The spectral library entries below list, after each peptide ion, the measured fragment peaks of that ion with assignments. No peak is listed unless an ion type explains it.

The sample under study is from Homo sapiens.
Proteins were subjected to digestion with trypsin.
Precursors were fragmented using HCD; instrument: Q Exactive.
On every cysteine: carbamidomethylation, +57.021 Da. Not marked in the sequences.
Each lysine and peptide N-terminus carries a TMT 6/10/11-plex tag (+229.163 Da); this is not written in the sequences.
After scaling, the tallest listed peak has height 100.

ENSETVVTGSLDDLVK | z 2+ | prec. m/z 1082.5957
376.276 | 100 = y1
230.170 | 91 = cleaved tag
889.448 | 68 = b6
588.429 | 67 = y3
790.378 | 65 = b5
988.514 | 51 = b7
689.331 | 49 = b4
703.456 | 47 = y4
1176.669 | 37 = y9
359.213 | 33 = b1
475.345 | 33 = y2
661.335 | 28 = a4
1576.746 | 26 = b13
1275.732 | 24 = y10
1075.618 | 22 = y8
560.289 | 21 = b3
861.455 | 21 = a6
1089.566 | 21 = b8
871.434 | 18 = b6-H2O
473.256 | 17 = b2
331.217 | 16 = a1
1461.726 | 13 = b12
1073.584 | 13 = precursor-H2O++
772.369 | 13 = b5-H2O
1475.856 | 12 = y12
762.387 | 11 = a5
931.569 | 11 = y6
1374.811 | 11 = y11
532.294 | 11 = a3
818.482 | 9 = y5
1788.909 | 8 = b15
445.260 | 8 = a2
1071.552 | 7 = b8-H2O
671.319 | 5 = b4-H2O
1018.601 | 4 = y7
1233.624 | 4 = b10
1805.970 | 4 = y15
1215.611 | 4 = b10-H2O
1443.715 | 3 = b12-H2O
Estimated confidence: confident, 99%

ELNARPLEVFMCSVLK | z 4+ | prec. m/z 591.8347
489.360 | 100 = y2
376.276 | 85 = y1
699.901 | 74 = b10++
576.833 | 72 = b8++
626.367 | 56 = b9++
120.081 | 29 = imm. F
183.149 | 27 = internal PL-CO
230.170 | 26 = cleaved tag
765.422 | 20 = b11++
675.461 | 18 = y4
588.429 | 15 = y3
879.946 | 9 = b13-H2O++
796.451 | 9 = b5-NH3
845.938 | 8 = b12++ M+1
133.043 | 7 = imm. C(cam)
359.213 | 7 = b1
211.144 | 6 = internal PL
407.243 | 6 = b5++
586.339 | 6 = b3
447.257 | 5 = b6-NH3++
845.435 | 5 = b12++
340.186 | 5 = internal PLE
1152.657 | 5 = b8
835.493 | 4 = y5
1251.725 | 3 = b9
1398.792 | 3 = b10
331.218 | 3 = a1
512.311 | 2 = b7++
617.857 | 1 = b9-NH3++
Estimated confidence: confident, 99%